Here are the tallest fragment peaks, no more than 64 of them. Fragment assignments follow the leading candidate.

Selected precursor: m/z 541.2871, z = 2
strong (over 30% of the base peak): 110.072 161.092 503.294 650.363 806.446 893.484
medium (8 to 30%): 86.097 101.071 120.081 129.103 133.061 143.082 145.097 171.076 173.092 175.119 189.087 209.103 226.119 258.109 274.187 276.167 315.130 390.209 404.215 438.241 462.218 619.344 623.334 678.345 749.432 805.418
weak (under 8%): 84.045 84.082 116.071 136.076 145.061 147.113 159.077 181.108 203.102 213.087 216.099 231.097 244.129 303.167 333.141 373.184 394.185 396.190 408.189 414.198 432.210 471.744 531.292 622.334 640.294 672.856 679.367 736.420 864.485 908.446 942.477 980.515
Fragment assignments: 175.119 -> y1+ +R; 390.209 -> y3+ +TN; 503.294 -> y4+ +I; 650.363 -> y5+ +F; 749.432 -> y6+ +V; 806.446 -> y7+ +G; 893.484 -> y8+ +S; 980.515 -> y9+ +S; 189.087 -> b2+ +TS; 333.141 -> b4+ +SG; 432.210 -> b5+ +V; 373.184 -> y3-NH3+; 438.241 -> y8-H2O++; 171.076 -> b2-H2O+; 258.109 -> b3-H2O+; 315.130 -> b4-H2O+; 414.198 -> b5-H2O+; 161.092 -> a2+; 404.215 -> a5+; 145.061 -> internal SG; 216.099 -> internal TN; 226.119 -> internal SGV-H2O; 244.129 -> internal SGV; 86.097 -> immonium L/I; 120.081 -> immonium F
Sequences that fit:
* TSSGVFITNR (99%)
PTMs: none
Monoisotopic mass: 1080.5564 Da
Bond coverage: 8 of 9
Protein match: proteasome endopeptidase complex (NEZAVI_LOCUS5623, A0A9P0H4Q8)
Location: 34-43
Species: Nezara viridula
Observed mass: 1080.560 Da
Order not fixed by the main ion series: T8-N9

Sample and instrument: The sample analysed here came from Nezara viridula. Sample conditions: material: salivary glands; sex and stage: mature female; extract: soluble protein extract, trypsin digest. The proteins had been digested by trypsin. Acquired on Q Exactive Plus.